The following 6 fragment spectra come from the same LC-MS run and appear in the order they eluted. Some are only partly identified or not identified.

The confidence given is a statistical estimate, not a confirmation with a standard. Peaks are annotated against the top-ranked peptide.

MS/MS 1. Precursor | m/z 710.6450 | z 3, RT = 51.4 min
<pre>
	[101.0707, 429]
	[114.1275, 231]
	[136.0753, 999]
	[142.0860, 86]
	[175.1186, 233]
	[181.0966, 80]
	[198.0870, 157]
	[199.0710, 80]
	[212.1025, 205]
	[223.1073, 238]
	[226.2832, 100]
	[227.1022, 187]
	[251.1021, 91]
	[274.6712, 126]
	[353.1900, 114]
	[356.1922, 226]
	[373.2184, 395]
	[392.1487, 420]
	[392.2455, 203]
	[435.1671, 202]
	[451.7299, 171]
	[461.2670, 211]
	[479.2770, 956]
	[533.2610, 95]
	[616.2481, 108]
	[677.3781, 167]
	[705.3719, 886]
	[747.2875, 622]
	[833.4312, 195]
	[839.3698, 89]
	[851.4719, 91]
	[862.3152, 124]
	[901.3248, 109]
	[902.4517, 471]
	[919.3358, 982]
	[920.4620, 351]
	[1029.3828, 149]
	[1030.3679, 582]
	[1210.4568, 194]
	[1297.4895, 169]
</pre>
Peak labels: y1 +R 175.1186; y3 +PT 373.2184; y4 +Y(+79.97) 616.2481; y5 +M 747.2875; y6 +D 862.3152; y7 +G 919.3358; y9 +YQ 1210.4568; y10 +S 1297.4895; b1 +(+304.21)-S 392.2455; b2 +S 479.2770; b4 +PE 705.3719; b5 +Q 833.4312; b6 +S 920.4620; y3-NH3 356.1922; y7-H2O 901.3248; y8-H2O 1029.3828; y8-NH3 1030.3679; b2-H2O 461.2670; b6-H2O 902.4517; a4 677.3781; int. SY-CO 223.1073; int. PE 227.1022; int. SY 251.1021; imm(Q) 101.0707; imm(Y) 136.0753
Top hit: (+304.21)-SSPEQSYQGDMY(+79.97)PTR, 99%

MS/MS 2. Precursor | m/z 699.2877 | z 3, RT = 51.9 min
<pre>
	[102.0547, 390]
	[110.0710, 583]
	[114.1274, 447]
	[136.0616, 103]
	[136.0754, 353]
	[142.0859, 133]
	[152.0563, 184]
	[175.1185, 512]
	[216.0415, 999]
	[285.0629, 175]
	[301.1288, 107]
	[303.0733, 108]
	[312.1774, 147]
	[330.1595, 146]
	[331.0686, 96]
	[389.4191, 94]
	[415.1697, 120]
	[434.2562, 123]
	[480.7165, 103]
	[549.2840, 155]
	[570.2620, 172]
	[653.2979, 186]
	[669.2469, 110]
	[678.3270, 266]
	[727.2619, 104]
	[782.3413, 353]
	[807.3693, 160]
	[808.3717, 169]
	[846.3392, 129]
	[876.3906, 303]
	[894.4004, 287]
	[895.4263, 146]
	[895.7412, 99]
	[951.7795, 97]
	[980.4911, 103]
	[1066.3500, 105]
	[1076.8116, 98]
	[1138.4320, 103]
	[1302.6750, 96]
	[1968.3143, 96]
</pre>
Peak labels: y1 +R 175.1185; y2 +H 312.1774; y4 +EE 570.2620; y6 +EM(+15.99) 846.3392; b1 +(+304.21)-E 434.2562; b2 +D 549.2840; b3 +E 678.3270; b4 +E 807.3693; b5 +S 894.4004; y5-CH4SO 653.2979; y6-CH4SO 782.3413; y7-CH4SO 895.4263; b5-H2O 876.3906; imm(E) 102.0547; imm(H) 110.0710; imm(Y) 136.0754; imm(Y(ph)) 216.0415
Top hit: (+304.21)-EDEESY(+79.97)IEM(+15.99)EEHR, 99%

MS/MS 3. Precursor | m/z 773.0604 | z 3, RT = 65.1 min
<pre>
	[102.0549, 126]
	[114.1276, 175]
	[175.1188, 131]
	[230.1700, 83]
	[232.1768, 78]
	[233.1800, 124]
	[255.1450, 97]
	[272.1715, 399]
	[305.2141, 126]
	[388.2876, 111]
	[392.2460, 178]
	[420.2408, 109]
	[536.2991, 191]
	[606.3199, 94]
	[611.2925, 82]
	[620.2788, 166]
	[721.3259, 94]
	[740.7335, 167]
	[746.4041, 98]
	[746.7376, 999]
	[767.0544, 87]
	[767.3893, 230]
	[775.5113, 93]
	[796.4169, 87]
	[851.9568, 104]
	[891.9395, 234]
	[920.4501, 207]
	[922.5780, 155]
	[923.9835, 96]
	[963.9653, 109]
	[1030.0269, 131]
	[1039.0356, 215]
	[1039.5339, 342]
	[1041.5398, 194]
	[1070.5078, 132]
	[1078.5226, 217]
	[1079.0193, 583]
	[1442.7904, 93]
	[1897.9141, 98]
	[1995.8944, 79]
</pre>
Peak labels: y1 +R 175.1188; y2 +P 272.1715; y4 +AK(+304.21) 775.5113; y5 +F 922.5780; b1 +(+304.21)-S 392.2460; b3 +SG 536.2991; b5 +PY 796.4169; y2-NH3 255.1450; p-H2O+++ 767.0544; p-NH3+++ 767.3893; intact tag 305.2141
Top hit: (+304.21)-SSGPYGGGGQY(+79.97)FAK(+304.21)PR, 75%; else (+304.21)-SSGPY(+79.97)GGGGQYFAK(+304.21)PR, 15%
The doubt is over which residue is modified.

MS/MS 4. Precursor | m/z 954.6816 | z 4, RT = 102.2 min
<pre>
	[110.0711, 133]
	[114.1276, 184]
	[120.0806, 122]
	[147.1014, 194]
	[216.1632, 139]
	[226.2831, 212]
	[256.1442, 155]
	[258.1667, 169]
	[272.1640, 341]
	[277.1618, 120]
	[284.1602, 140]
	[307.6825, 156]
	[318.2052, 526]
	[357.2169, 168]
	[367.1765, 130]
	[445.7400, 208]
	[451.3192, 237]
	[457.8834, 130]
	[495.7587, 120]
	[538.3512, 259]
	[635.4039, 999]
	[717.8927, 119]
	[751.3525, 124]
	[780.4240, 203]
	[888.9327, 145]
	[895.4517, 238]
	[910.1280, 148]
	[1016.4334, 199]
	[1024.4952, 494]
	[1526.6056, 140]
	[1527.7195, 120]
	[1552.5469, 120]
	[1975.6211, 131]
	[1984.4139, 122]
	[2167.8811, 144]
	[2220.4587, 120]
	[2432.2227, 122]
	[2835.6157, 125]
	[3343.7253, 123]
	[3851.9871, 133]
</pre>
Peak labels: y1 +K(+304.21) 451.3192; y2 +S 538.3512; y3 +P 635.4039; y3++ 318.2052; b4 780.4240; b5 +D 895.4517; b6 +E 1024.4952; imm(H) 110.0711
Top hit: (+304.21)-M(+15.99)QSLDEPWTEEEGDGSDHPY(+79.97)YNSIPSK(+304.21), 30%; else (+304.21)-M(+15.99)QSLDEPWTEEEGDGSDHPYY(+79.97)NSIPSK(+304.21), 25%
The doubt is over which residue is modified.

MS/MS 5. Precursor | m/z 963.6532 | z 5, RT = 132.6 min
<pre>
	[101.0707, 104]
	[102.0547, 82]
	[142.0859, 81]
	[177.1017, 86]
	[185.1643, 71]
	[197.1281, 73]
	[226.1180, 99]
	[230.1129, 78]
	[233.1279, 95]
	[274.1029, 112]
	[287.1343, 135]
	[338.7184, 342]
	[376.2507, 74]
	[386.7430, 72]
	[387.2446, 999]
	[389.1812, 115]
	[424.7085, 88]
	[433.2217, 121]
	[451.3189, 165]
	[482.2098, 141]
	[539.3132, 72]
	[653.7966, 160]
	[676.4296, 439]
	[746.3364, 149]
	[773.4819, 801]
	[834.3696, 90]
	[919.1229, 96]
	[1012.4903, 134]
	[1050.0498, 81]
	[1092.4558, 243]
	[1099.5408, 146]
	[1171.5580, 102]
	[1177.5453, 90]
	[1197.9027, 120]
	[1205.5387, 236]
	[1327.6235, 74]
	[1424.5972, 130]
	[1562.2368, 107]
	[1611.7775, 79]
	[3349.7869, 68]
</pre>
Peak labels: y1 +K(+304.21) 451.3189; y3 +PQ 676.4296; y3++ 338.7184; y4 +P 773.4819; y4++ 387.2446; y31+++ 1327.6235; b1 +(+304.21)-A 376.2507; b4 +Y(+79.97)SQ 834.3696; b6 +EE 1092.4558; b7 +I 1205.5387; a7 1177.5453; int. QP 226.1180; int. TQ 230.1129; int. TGD 274.1029; int. TQG 287.1343; imm(Q) 101.0707; imm(E) 102.0547
Top hit: (+304.21)-AY(+79.97)SQEEITQGFEETGDTLYAPY(+79.97)STHFQLQNQPPQK(+304.21), 15%; else (+304.21)-AY(+79.97)SQEEITQGFEETGDTLY(+79.97)APYSTHFQLQNQPPQK(+304.21), 10%; else (+304.21)-AY(+79.97)SQEEITQGFEETGDTLYAPYST(+79.97)HFQLQNQPPQK(+304.21), 10%; else (+304.21)-AY(+79.97)SQEEITQGFEETGDTLYAPYS(+79.97)THFQLQNQPPQK(+304.21), 10%
The doubt is over which residue is modified.

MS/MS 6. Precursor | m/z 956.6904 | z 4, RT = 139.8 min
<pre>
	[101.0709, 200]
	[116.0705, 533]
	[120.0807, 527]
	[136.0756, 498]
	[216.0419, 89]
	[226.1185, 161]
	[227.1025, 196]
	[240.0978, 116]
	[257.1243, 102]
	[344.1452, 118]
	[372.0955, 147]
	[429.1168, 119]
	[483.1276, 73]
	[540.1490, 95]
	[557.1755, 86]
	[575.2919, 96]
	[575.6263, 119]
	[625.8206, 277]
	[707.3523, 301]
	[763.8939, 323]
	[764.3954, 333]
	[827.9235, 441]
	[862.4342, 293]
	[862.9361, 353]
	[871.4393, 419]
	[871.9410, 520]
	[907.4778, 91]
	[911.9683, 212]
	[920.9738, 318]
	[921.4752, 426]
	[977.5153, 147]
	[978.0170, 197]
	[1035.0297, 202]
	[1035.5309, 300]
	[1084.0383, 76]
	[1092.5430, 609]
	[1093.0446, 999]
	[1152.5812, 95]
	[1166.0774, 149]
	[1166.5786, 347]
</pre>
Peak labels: y1 +P 116.0705; b8++ 625.8206; b9++ +Y 707.3523; b10++ +L 763.8939; b11++ +Q 827.9235; b12++ +S 871.4393; b13++ +V 920.9738; b14++ +L 977.5153; b15++ +D 1035.0297; b16++ +D 1092.5430; b17++ +F 1166.0774; y2-H2O 226.1185; y2-NH3 227.1025; b12-H2O++ 862.4342; b13-H2O++ 911.9683; b16-NH3++ 1084.0383; int. QQ 257.1243; int. LDD 344.1452; int. QY(+79.97) 372.0955; int. GQY(+79.97) 429.1168; int. GQY(+79.97)Q 557.1755; imm(Q) 101.0709; imm(F) 120.0807; imm(Y) 136.0756; imm(Y(ph)) 216.0419; b10++ M+1 764.3954; b12-H2O++ M+1 862.9361; b12++ M+1 871.9410; b13++ M+1 921.4752; b14++ M+1 978.0170; b15++ M+1 1035.5309; b16++ M+1 1093.0446; b17++ M+1 1166.5786
Top hit: (+304.21)-AEERPTFDYLQSVLDDFYTATEGQY(+79.97)QQQP, 55%; else (+304.21)-AEERPTFDYLQSVLDDFY(+79.97)TATEGQYQQQP, 35%
The doubt is over which residue is modified.

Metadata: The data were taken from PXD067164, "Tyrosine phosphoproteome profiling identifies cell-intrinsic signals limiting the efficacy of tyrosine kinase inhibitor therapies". The sample analysed here came from Homo sapiens. Sample conditions: material: cultured cancer cells; medium: RPMI-1640 with 10% FBS; extract: phosphotyrosine peptide immunoprecipitation then Fe-NTA enrichment. The digesting enzyme was trypsin. Instrument = Orbitrap Exploris 480; fragmentation = HCD.